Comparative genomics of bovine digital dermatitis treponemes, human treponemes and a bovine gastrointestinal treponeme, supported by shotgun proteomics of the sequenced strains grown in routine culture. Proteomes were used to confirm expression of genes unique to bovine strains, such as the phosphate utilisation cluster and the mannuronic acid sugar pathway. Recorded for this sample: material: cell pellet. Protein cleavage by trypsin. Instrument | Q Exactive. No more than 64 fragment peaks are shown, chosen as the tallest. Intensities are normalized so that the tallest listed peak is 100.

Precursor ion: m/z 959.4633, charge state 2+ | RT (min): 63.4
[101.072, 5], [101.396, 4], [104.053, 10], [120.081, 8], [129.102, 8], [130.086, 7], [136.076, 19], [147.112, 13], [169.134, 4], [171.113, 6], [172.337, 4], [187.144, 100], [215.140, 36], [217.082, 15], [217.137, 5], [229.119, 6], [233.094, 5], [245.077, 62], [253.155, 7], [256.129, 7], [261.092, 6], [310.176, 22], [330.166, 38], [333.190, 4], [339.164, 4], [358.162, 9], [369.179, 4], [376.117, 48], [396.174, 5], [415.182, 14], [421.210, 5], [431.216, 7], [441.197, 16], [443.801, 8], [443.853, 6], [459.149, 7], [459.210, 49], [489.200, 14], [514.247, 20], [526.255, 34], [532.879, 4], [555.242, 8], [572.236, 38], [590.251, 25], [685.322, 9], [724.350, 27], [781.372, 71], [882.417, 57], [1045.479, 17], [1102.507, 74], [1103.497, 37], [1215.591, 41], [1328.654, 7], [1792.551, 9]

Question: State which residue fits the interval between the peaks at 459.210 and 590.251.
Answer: A gap of 131.041 fits methionine (M), residue mass 131.040.

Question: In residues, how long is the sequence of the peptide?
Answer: 17 residues.

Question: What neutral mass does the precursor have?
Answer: By the relation M = (m/z − 1.00728) × 2, M is 1916.912 Da.

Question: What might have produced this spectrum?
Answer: TIDEMILGYTGPTSEYK 99%

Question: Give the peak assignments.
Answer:
147.112 → y1
310.176 → y2
526.255 → y4
724.350 → y6
781.372 → y7
882.417 → y8
1045.479 → y9
1102.507 → y10
1215.591 → y11
1328.654 → y12
215.140 → b2
330.166 → b3
459.210 → b4
590.251 → b5
129.102 → y1-18
130.086 → y1-17
421.210 → y3-18
514.247 → y9-18^2+
441.197 → b4-18
572.236 → b5-18
685.322 → b6-18
187.144 → a2
431.216 → a4
171.113 → int LG
217.082 → int SE
229.119 → int ID
233.094 → int EM-28
245.077 → int DE
256.129 → int TGP
261.092 → int EM
358.162 → int IDE
376.117 → int DEM
415.182 → int PTSE
489.200 → int IDEM
104.053 → imm(M)
136.076 → imm(Y)

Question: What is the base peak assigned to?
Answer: Peak at m/z 187.144, assigned a2: the first 2 residues (TI), charge 1+, minus CO.